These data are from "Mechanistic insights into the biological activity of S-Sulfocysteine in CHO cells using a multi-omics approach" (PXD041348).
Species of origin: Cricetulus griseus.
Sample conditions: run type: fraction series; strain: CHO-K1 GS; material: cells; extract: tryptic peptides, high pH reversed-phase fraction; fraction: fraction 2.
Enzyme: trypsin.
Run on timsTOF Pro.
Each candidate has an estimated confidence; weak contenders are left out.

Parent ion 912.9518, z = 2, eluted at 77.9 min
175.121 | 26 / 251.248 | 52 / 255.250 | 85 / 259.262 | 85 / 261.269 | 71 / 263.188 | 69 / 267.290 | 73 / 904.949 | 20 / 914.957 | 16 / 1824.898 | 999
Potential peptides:
- [TMTpro]-LC[Carbamidomethyl]ENGNMNNVVTR, about even, 60%
Neutral mass: 1823.889 Da
Peak labels: 175.121 (y1); 1824.898 (prec)